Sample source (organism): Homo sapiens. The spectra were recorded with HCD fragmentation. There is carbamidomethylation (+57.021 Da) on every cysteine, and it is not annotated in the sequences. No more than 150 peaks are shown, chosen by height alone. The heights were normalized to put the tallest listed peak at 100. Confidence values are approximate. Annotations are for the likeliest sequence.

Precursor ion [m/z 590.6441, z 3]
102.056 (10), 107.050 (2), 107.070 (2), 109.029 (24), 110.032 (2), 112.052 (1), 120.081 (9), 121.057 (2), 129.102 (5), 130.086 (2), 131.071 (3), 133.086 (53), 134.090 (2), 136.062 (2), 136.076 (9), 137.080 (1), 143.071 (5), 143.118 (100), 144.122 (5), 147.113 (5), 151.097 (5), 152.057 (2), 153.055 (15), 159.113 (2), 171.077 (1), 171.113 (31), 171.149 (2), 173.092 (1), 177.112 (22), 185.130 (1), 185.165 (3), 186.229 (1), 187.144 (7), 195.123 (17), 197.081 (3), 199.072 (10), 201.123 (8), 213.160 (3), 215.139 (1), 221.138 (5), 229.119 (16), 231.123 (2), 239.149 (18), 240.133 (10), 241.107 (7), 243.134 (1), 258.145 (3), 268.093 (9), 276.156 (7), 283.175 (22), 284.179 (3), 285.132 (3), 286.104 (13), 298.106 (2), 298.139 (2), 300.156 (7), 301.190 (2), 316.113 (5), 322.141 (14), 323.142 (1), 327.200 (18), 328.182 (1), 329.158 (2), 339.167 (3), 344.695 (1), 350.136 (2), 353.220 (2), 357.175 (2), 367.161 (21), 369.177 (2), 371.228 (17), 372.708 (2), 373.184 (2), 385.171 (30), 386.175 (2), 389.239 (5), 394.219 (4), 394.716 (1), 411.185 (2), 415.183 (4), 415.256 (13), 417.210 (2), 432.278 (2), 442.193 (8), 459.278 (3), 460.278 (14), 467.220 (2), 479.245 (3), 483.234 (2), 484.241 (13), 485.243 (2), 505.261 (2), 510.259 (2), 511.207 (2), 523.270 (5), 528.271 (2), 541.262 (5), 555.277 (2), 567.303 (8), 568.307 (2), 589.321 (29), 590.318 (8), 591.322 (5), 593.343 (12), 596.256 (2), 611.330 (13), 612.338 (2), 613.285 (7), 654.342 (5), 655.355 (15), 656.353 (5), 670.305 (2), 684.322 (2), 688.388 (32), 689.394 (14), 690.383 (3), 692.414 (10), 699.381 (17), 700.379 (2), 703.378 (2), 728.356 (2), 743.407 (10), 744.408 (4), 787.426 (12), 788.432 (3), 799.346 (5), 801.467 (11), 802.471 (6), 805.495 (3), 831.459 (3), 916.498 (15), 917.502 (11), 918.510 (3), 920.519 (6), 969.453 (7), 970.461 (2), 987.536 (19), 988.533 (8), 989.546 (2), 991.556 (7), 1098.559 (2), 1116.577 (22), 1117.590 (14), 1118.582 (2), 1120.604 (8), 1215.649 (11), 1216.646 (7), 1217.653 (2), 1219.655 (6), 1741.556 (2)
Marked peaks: 171.113 (b2), 143.118 (a2), 102.056 (immonium E), 144.122 (a2 iso1)
Peptide call: GLIDGVVEADLVEALQE
Confidence: 45%
Alternative assignments: something else (55%)
Precursor neutral mass: 1768.910 Da